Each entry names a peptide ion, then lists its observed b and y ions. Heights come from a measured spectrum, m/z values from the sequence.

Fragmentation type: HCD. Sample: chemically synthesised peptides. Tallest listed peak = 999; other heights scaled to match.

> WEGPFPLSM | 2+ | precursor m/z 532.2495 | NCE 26
150.058: 599 "y(1)+"
237.090: 999 "y(2)+"
316.129: 100 "b(2)+"
447.227: 599 "y(4)+"
617.272: 470 "b(5)+"
714.325: 170 "b(6)+"
827.409: 490 "b(7)+"
914.441: 110 "b(8)+"

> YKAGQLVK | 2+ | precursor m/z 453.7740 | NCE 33
147.113: 230 "y(1)+"
246.181: 130 "y(2)+"
292.166: 90 "b(2)+"
359.265: 80 "y(3)+"
363.203: 40 "b(3)+"
372.242: 210 "y(7)++"
487.324: 20 "y(4)+"
544.345: 170 "y(5)+"
548.283: 30 "b(5)+"
615.382: 999 "y(6)+"
661.367: 60 "b(6)+"
743.477: 180 "y(7)+"
760.435: 10 "b(7)+"

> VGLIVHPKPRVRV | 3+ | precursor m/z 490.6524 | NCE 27
157.097: 80 "b(2)+"
270.181: 260 "b(3)+"
377.756: 10 "y(6)++"
383.265: 100 "b(4)+"
426.282: 320 "y(7)++"
482.334: 20 "b(5)+"
494.812: 649 "y(8)++"
544.346: 999 "y(9)++"
600.888: 709 "y(10)++"
619.393: 30 "b(6)+"
657.430: 260 "y(11)++"
685.941: 749 "y(12)++"
851.557: 20 "y(7)+"